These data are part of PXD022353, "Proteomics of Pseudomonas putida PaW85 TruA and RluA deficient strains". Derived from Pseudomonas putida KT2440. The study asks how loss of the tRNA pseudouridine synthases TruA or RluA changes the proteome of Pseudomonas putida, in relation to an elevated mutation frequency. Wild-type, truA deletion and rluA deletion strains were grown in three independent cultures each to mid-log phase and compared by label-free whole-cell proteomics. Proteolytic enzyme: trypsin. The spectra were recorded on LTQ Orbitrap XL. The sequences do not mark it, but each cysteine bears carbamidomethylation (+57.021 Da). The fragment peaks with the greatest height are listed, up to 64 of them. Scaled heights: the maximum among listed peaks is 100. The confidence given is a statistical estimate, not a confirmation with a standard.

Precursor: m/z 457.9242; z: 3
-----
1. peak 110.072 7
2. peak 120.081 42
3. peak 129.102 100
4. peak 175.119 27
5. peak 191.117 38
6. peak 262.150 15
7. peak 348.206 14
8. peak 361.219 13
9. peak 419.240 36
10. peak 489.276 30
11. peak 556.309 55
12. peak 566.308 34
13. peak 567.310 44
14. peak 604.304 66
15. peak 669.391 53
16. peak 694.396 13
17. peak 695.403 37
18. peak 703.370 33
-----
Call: KGGIEAIVDQVSR, near certain
Formula: C58H102N18O20; Calculated monoisotopic mass: 1370.7518 Da; Precursor error: -0.7 ppm; Intensity explained: 44%; Order taken from the database: K1-A6
Fragment matches:
y1: 175.12
y2: 262.15
y3: 361.22
y4: 489.28
y5: 604.30
y6: 703.37
b6: 556.31
b7: 669.39